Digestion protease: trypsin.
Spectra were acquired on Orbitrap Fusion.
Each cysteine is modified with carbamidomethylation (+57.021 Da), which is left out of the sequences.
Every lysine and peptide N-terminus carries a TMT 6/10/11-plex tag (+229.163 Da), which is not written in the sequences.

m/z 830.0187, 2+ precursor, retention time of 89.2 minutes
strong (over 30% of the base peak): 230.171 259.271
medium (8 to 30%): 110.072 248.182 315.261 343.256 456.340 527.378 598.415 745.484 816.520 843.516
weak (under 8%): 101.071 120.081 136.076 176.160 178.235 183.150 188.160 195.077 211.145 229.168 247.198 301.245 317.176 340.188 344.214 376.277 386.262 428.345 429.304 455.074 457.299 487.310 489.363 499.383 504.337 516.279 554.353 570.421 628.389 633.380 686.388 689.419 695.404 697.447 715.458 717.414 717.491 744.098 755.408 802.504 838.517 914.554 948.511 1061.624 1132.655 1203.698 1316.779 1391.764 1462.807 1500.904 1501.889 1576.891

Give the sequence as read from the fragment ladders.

The precursor appears at m/z 830.0187 with charge 2+; its neutral mass is 1658.023 Da.

y series read C-terminus first; origin at water plus a proton (19.018):
y2 504.337: +485.319 = a gap that may be K(+229.16) + Q (this step gives no order)
y3 633.380: +129.043 = E
y5 843.516: +210.136 = a gap that may be L/I + P (this step gives no order)
y6 914.554: +71.038 = A
y7 1061.624: +147.070 = F
y8 1132.655: +71.031 = A
y9 1203.698: +71.043 = A
y10 1316.779: +113.081 = L/I
From the end of the y ladder to the whole peptide (MH+): 342.25 = L/I with the terminal +229.16

b series | from N-terminus | start H+ (1.007):
b1 343.256: +342.249 = L/I with the terminal +229.16
b2 456.340: +113.084 = L/I
b3 527.378: +71.038 = A
b4 598.415: +71.037 = A
b5 745.484: +147.069 = F
b6 816.520: +71.036 = A

Sequence with mass gaps: LLAAFA[210.136 Da]E[485.319 Da]. Leu and Ile weigh the same, so both are written L.

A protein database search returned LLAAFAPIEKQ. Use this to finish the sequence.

PI weighs 210.137, for the gap of 210.136.
K(+229.16)Q weighs 485.316, for the gap of 485.319.
Total: 1658.017 Da calculated, 1658.023 Da from the precursor.

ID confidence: 99%
Fragment matches:
* 101.07 = Imm-Q
* 120.08 = Imm-F
* 230.17 = whole tag
* 315.26 = a1+
* 340.19 = int. PIE
* 343.26 = b1+
* 428.35 = a2+
* 456.34 = b2+
* 487.31 = y2-NH3+
* 499.38 = a3+
* 504.34 = y2+
* 527.38 = b3+
* 570.42 = a4+
* 598.42 = b4+
* 633.38 = y3+
* 697.45 = int. PIEK
* 717.49 = a5+
* 745.48 = b5+
* 816.52 = b6+
* 843.52 = y5+
* 914.55 = y6+
* 1061.62 = y7+
* 1132.66 = y8+
* 1203.70 = y9+
* 1316.78 = y10+